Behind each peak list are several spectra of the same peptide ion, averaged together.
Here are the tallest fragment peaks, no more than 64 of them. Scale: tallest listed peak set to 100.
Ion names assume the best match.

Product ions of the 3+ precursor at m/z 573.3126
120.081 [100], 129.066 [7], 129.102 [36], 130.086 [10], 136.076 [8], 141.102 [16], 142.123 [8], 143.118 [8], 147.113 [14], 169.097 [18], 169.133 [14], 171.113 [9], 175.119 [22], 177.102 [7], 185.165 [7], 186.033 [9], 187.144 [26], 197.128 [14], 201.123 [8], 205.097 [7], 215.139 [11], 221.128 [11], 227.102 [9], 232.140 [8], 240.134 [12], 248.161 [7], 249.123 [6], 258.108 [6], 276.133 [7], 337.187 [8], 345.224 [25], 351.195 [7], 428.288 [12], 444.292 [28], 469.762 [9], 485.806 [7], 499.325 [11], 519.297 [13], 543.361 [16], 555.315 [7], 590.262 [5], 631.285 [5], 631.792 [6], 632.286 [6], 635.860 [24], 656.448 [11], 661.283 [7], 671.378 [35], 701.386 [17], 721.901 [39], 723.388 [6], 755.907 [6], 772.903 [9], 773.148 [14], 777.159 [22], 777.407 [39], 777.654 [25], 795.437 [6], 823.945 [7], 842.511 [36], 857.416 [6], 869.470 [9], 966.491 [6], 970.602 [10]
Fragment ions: 175.119 (y1+), 232.140 (y2+), 345.224 (y3+), 444.292 (y4+), 543.361 (y5+), 656.448 (y6+), 842.511 (y8+), 970.602 (y9+), 485.806 (y9++), 635.860 (y12++), 671.378 (y13++), 721.901 (y14++), 795.437 (y15++), 823.945 (y16++), 129.066 (b2+), 276.133 (b3+), 143.118 (internal-LG-CO), 171.113 (internal-LG), 177.102 (internal-GF-CO), 205.097 (internal-GF), 221.128 (internal-FT-CO), 249.123 (internal-FT), 120.081 (F immonium)
Proposed sequence: AGFTAGNEKGELVVLGR 0.99
PTMs: none
Formula: C75H124N22O24
Calculated monoisotopic mass: 1716.9159 Da
Backbone bonds with an ion: 13 of 16
From protein: Bifunctional aspartokinase/homoserine dehydrogenase 1 (thrA, P00561)
Location: 188-204

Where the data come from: Organism: Escherichia coli. Precursors were fragmented using HCD.